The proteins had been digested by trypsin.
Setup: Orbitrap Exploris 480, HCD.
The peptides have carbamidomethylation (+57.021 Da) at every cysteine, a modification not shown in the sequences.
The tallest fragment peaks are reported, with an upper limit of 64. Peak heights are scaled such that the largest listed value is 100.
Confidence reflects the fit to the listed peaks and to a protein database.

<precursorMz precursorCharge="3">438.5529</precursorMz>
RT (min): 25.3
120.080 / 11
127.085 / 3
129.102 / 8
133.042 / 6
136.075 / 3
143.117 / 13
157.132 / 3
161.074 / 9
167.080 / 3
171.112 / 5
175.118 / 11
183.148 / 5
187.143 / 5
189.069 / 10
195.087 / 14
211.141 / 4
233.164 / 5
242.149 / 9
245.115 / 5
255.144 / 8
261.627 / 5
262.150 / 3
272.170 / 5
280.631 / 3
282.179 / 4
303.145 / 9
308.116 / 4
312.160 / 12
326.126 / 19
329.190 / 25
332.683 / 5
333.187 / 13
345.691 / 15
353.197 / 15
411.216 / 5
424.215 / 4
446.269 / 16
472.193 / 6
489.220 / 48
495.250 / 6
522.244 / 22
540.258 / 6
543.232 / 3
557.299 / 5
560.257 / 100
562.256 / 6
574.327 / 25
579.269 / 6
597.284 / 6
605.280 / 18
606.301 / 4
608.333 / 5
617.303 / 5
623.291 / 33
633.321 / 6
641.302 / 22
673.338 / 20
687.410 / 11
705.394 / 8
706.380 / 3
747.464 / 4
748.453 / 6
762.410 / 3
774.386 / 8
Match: HGMLTTIACGPR, probability 99%
Modified residues: only the fixed ones | Chemical formula: C54H92N18O16S2 | Calculated monoisotopic mass: 1312.6380 Da | Precursor mass error: -0.9 ppm | Bond coverage: 9 of 11 | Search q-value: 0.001 | Specificity: one end was not made by the enzyme
Explained peaks:
y1 +R	175.118
y2 +P	272.170
y3 +G	329.190
y4 +C	489.220
y4^2	245.115
y5 +A	560.257
y5^2	280.631
y6 +I	673.338
y7 +T	774.386
b2 +HG	195.087
b3 +M	326.126
b5 +LT	540.258
b6 +T	641.302
y2-NH3	255.144
y3-NH3	312.160
y4-NH3	472.193
y5-NH3	543.232
b3-H2O	308.116
b5-H2O	522.244
b5-H2O^2	261.627
b6-H2O	623.291
GM-CO internal	161.074
GM internal	189.069
immonium C(cam)	133.042